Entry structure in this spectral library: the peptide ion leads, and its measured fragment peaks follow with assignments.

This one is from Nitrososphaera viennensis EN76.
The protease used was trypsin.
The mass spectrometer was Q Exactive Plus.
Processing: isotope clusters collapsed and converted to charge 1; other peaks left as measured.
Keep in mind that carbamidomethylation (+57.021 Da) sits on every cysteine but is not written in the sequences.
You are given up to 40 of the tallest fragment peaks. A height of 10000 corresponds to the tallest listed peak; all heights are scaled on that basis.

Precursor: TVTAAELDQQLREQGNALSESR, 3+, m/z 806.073
173.093 [1071] [internal-TA]
173.129 [7842] [a(2)+]
175.119 [197] [y(1)+]
183.113 [138] [b(2)-H2O+]
201.087 [142] [internal-AE]
201.123 [3142] [b(2)+]
228.135 [106]
244.129 [461] [internal-TAA]
254.151 [118]
262.151 [1178] [y(2)+]
284.159 [1039] [b(3)-H2O+]
302.170 [1063] [b(3)+]
327.166 [181]
327.203 [126]
355.197 [803] [b(4)-H2O+]
373.168 [108]
373.209 [404] [b(4)+]
426.235 [210] [b(5)-H2O+]
478.224 [149] [y(4)+]
591.308 [130] [y(5)+]
662.349 [104] [y(6)+]
680.353 [183] [y(12)++]
799.905 [432] [y(14)-NH3++]
833.409 [571] [y(8)+]
978.979 [178]
1014.000 [167] [y(18)-NH3++]
1023.501 [934]
1058.033 [1321] [y(19)++]
1086.542 [153]
1090.511 [125] [y(10)+]
1100.031 [154] [y(20)-NH3++]
1246.613 [805] [y(11)+]
1615.812 [1946] [y(14)+]
1730.846 [2303] [y(15)+]
1843.926 [3320] [y(16)+]
1972.964 [3647] [y(17)+]
2044.009 [4155] [y(18)+]
2116.042 [2090]
2216.091 [10000] [y(20)+]
Posterior probability: 99%

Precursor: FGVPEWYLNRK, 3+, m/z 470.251
103.055 [252]
120.081 [10000] [immonium F]
129.102 [1290] [y(1)-H2O+]
130.065 [228]
132.081 [120]
136.076 [1300] [immonium Y]
149.023 [282]
157.097 [196] [internal-GV]
159.092 [1604] [immonium W]
177.102 [668] [a(2)+]
199.108 [2303] [internal-PE-CO]
205.097 [2642] [b(2)+]
227.103 [3567] [internal-PE]
240.134 [173]
258.145 [151]
259.146 [180]
289.161 [139]
304.165 [233] [b(3)+]
322.154 [108]
402.247 [360]
413.182 [912] [internal-PEW]
417.256 [836] [y(3)+]
495.760 [306] [y(7)-H2O++]
504.765 [159] [y(7)++]
513.313 [173] [y(4)-NH3+]
530.341 [1914] [y(4)+]
565.306 [266]
693.404 [2629] [y(5)+]
751.388 [437]
862.442 [195]
879.484 [4038] [y(6)+]
1008.527 [1367] [y(7)+]
1105.579 [4810] [y(8)+]
1106.565 [233]
Posterior probability: 99%

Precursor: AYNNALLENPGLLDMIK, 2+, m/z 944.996
136.076 [2408] [immonium Y]
147.113 [984] [y(1)+]
187.144 [2969]
207.113 [2393] [a(2)+]
215.140 [1186]
229.093 [2681] [internal-NN]
235.107 [1697] [b(2)+]
278.113 [902] [internal-YN]
300.130 [3481] [internal-NNA]
349.151 [791] [b(3)+]
391.236 [1191] [y(3)+]
413.213 [1010] [internal-NNAL]
418.172 [1080]
446.166 [1426] [b(4)-NH3+]
450.198 [875]
463.193 [1462] [b(4)+]
467.225 [767]
489.210 [1295]
496.276 [1757] [internal-PGLLD]
500.177 [746]
506.266 [2140] [y(4)+]
517.204 [2654] [b(5)-NH3+]
534.230 [4651] [b(5)+]
602.292 [2266]
613.258 [1263]
619.349 [2015] [y(5)+]
627.319 [677] [internal-PGLLDM]
630.291 [1346] [b(6)-NH3+]
647.313 [946] [b(6)+]
789.454 [843] [y(7)+]
828.456 [1130]
886.507 [9575] [y(8)+]
983.504 [744]
1000.549 [4275] [y(9)+]
1048.543 [847]
1111.581 [969] [y(10)-H2O+]
1129.589 [6235] [y(10)+]
1242.674 [10000] [y(11)+]
1355.759 [7075] [y(12)+]
1426.808 [1359] [y(13)+]
Posterior probability: 99%